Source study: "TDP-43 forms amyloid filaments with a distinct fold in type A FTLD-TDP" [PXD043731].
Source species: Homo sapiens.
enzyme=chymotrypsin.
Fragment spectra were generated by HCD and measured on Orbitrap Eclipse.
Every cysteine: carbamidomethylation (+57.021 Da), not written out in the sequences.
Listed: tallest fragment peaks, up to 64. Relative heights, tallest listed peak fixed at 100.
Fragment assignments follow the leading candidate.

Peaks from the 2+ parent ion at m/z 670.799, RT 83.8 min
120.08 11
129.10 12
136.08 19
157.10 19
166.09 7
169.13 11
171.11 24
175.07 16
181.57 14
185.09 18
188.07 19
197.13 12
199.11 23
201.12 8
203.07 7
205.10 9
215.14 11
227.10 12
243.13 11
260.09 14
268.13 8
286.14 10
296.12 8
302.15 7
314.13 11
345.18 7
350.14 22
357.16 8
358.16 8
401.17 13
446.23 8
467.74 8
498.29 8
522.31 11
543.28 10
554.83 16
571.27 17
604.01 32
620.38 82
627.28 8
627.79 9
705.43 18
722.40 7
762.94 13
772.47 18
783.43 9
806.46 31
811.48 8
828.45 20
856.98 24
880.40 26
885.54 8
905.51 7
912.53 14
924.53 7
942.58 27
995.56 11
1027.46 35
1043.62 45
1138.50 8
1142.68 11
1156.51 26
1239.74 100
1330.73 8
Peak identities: 205.10 = y1, 880.40 = y6, 1027.46 = y7, 1156.51 = y8, 627.28 = y9++, 185.09 = b2, 314.13 = b3, 1138.50 = y8-H2O, 296.12 = b3-H2O, 157.10 = a2, 286.14 = a3, 120.08 = imm. F, 627.79 = y9++ isotope
Suggested sequence: SPEFNERFEW, probability 99%
Modified residues: none
Theoretical neutral mass: 1339.5833 Da
Cleavages seen: 5 of 9
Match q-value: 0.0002
Observed mass: 1339.583 Da
Order not shown by the fragments: N5-E9